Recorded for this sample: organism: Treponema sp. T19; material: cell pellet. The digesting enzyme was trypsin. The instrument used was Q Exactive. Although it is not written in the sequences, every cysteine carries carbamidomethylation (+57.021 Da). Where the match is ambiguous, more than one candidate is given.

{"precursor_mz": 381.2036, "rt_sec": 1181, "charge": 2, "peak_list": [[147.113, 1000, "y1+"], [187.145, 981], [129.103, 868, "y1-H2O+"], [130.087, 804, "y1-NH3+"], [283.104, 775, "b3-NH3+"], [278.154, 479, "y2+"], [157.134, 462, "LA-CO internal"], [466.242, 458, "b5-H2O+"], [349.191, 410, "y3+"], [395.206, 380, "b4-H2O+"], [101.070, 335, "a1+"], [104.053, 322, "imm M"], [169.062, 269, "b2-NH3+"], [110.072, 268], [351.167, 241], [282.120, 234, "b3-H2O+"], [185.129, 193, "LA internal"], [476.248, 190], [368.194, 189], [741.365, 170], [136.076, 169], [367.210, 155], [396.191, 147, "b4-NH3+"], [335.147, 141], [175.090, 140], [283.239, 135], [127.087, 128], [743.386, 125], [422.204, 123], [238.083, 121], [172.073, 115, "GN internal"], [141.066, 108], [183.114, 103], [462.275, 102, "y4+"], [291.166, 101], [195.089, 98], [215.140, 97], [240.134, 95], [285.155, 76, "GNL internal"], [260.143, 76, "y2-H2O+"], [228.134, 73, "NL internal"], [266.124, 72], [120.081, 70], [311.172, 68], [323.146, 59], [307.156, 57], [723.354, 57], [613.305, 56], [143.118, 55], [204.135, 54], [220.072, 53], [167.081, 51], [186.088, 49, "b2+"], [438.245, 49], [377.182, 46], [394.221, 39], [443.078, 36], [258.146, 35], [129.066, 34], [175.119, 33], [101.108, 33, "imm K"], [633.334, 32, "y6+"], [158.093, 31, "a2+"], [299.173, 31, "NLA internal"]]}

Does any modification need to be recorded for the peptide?
No, none.

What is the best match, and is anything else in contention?
QGNLAMK
How sure: 0.99
Likely co-fragmented peptide: TIAIAGHGQSGK [z=3] - y2+ 204.135, b2+ 215.140, y3+ 291.166, y5+ 476.248, y6+ 613.305, y8+ 741.365